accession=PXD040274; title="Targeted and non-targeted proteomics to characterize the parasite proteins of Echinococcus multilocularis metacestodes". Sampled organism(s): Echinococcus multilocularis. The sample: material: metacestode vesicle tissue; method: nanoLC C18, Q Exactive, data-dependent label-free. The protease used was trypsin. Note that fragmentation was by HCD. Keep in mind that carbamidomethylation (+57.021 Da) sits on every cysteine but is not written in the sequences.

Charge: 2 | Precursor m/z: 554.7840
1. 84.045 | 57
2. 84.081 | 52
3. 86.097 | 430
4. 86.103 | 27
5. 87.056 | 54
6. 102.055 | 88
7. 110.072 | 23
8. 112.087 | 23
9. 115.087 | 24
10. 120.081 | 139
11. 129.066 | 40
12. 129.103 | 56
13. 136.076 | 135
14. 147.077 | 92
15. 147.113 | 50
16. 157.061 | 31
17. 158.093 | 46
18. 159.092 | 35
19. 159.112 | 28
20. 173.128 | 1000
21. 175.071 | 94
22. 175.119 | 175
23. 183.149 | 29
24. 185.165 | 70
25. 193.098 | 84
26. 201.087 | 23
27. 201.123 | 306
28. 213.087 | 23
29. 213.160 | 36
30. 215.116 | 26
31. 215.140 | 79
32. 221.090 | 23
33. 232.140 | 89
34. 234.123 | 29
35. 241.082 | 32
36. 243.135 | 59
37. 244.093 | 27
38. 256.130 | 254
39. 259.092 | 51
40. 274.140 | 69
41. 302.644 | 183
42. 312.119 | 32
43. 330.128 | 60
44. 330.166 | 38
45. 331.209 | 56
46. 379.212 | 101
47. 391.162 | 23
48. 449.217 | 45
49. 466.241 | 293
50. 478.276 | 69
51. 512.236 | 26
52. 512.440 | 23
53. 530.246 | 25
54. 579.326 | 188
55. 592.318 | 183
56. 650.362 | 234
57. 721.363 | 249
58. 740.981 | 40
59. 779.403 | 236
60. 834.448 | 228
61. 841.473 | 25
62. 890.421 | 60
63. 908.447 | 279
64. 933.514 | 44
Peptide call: SLEEAISGFR
Confidence in the match: high, 99%
Modified residues: none
Monoisotopic mass: 1107.5560 Da
Error: -2.3 ppm
Explained intensity: 60%
Protein match: ATPase family AAA domain containing protein (EmuJ_000242000, A0A087W1Y9)
Location: 37-46
Protein's organism: Echinococcus multilocularis
Neutral mass: 1107.553 Da
Residues whose order the peaks leave open: S1-L2, G8-F9
Explained peaks: 84.045 = imm. E-H2O, 86.097 = imm. L/I, 102.055 = imm. E, 112.087 = imm. R-NH3, 120.081 = imm. F, 158.093 = y1-NH3+, 173.128 = a2+, 175.119 = y1+, 201.087 = internal-EA, 201.123 = b2+, 215.140 = internal-LE-CO, 241.082 = internal-EE-H2O, 243.135 = internal-LE, 259.092 = internal-EE, 312.119 = internal-EEA-H2O, 330.128 = internal-EEA, 330.166 = b3+, 379.212 = y3+, 449.217 = y4-NH3+, 466.241 = y4+, 512.236 = b5-H2O+, 530.246 = b5+, 579.326 = y5+, 650.362 = y6+, 779.403 = y7+, 908.447 = y8+